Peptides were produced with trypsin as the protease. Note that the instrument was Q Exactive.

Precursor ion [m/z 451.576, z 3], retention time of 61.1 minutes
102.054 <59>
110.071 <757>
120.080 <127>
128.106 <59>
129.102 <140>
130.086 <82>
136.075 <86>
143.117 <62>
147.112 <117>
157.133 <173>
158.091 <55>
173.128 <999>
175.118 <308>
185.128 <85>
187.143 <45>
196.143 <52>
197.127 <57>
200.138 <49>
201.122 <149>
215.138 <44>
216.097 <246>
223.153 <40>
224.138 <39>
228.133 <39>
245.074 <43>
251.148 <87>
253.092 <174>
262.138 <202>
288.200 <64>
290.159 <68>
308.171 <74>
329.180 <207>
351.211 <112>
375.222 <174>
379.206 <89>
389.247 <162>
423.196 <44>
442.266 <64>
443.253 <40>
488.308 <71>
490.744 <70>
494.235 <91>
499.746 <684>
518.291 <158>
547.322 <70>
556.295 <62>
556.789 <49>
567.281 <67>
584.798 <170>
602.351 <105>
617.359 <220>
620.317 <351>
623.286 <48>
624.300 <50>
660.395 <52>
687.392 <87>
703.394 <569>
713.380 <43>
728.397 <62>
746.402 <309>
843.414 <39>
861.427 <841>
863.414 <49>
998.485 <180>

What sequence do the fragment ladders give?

A neutral mass of 1351.706 Da follows from the precursor at m/z 451.576 with charge 3+.

y series | from C-terminus | start H2O + H+ (19.018):
y1 175.118: +156.100 = R
y2 288.200: +113.082 = L/I
y3 389.247: +101.047 = T
y4 518.291: +129.044 = E
y5 617.359: +99.068 = V
y6 746.402: +129.043 = E
y7 861.427: +115.025 = D
y8 998.485: +137.058 = H
Remaining mass between the last y ion and MH+: 354.23 = an unread stretch

Together the steps give (354.23 Da)HDEVETLR, with each open stretch written as its mass. Mass does not tell L from I, so L stands for either.

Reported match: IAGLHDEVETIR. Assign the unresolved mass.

The gap of 354.23 is IAGL, calculated 354.227.
Whole peptide: calculated 1351.710 Da, measured 1351.706.

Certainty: 0.99
Peaks accounted for:
- y1, 175.118
- y2, 288.200
- y3, 389.247
- y4, 518.291
- y5, 617.359
- y6, 746.402
- y7, 861.427
- y8, 998.485
- y8^2, 499.746
- y10^2, 584.798
- y11^2, 620.317
- b2, 185.128
- y1-17, 158.091
- y6-18, 728.397
- y7-18, 843.414
- y8-18^2, 490.744
- b3-18, 224.138
- a2, 157.133
- int TI-28, 187.143
- int TI-18, 197.127
- int TI, 215.138
- int LH-28, 223.153
- int DE, 245.074
- int LH, 251.148
- int HD, 253.092
- int GLH, 308.171
- int AGLH, 379.206
- int GLHD, 423.196
- Imm-E, 102.054
- Imm-H, 110.071